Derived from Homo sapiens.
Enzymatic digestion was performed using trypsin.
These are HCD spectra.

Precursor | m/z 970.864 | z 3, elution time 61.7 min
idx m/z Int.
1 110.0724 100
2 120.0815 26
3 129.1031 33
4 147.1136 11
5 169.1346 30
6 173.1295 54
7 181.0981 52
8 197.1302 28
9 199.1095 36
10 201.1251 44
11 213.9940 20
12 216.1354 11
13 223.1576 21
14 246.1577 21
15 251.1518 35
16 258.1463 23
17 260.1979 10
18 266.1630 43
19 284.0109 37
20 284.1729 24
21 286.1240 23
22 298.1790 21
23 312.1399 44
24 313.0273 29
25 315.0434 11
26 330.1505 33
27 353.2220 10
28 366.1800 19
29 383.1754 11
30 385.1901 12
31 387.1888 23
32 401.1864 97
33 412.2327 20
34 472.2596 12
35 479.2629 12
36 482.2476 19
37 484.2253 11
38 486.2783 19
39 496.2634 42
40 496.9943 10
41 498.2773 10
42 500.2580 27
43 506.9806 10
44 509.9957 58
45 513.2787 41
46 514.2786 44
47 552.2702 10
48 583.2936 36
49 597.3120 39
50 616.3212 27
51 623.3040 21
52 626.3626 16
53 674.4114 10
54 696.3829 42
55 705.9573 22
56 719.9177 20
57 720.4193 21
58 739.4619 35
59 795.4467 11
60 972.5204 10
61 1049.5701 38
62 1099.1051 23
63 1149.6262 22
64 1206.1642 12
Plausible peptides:
* VPTMALTVGVGTVMDAREVMILITGAHK | 90%
Explained intensity: 51% | Backbone bonds with an ion: 13 of 27
Ion assignments:
| m/z | ion |
|---|---|
| 110.0724 | H immonium |
| 129.1031 | y1-H2O+ |
| 147.1136 | y1+ |
| 169.1346 | a2+ |
| 197.1302 | b2+ |
| 258.1463 | int. TVG |
| 266.1630 | y2-H2O+ |
| 284.1729 | y2+ |
| 298.1790 | b3+ |
| 312.1399 | int. PTM-H2O |
| 330.1505 | int. PTM |
| 401.1864 | int. PTMA |
| 412.2327 | y4+ |
| 472.2596 | a5+ |
| 482.2476 | b5-H2O+ |
| 496.2634 | y5-NH3+ |
| 500.2580 | b5+ |
| 513.2787 | y5+ |
| 626.3626 | y6+ |
| 696.3829 | b7-H2O+ |
| 719.9177 | y13++ |
| 720.4193 | y13++ iso1 |
| 739.4619 | y7+ |
| 795.4467 | b8-H2O+ |
| 1049.5701 | y20++ |
| 1099.1051 | y21++ |
| 1149.6262 | y22++ |
| 1206.1642 | y23++ |